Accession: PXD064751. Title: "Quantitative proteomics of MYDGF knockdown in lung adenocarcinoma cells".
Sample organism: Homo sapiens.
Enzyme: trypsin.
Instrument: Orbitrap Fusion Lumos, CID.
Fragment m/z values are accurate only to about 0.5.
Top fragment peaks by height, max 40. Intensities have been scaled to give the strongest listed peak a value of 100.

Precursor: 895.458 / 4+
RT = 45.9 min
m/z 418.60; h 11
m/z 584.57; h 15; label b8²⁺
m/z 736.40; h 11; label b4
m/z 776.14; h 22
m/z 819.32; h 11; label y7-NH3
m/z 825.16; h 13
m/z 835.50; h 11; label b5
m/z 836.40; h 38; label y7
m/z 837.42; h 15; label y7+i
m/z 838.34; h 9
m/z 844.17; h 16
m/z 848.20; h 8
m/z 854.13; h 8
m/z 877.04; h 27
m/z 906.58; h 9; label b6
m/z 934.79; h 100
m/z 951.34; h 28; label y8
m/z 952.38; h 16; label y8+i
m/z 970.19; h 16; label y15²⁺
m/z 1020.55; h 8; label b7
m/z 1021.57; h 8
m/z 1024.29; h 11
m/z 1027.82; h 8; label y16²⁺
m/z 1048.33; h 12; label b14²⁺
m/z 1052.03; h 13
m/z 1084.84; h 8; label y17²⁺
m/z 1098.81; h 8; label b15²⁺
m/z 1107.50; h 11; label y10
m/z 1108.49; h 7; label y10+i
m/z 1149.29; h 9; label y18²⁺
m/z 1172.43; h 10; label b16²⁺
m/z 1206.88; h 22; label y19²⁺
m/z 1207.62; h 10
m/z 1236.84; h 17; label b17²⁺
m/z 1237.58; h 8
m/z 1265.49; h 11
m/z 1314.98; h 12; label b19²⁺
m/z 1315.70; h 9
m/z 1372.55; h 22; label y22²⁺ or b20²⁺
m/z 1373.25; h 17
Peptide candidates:
1. [+229.1629]-FLVFVANFDENDPK[+229.1629]TFEGVDPQTTSM[+15.9949]R | 0.99
Elemental formula: C155[13C]8H246N36[15N]2O50S
Calculated monoisotopic mass: 3577.7805 Da
Bonds covered: 15 of 26
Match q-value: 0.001
From protein: Rab GDP dissociation inhibitor alpha (GDI1, P31150)
Position in protein: 143-169
Organism: Homo sapiens
Order not fixed by the main ion series: F1-F4, P13-K14, G18-V19, P21-R27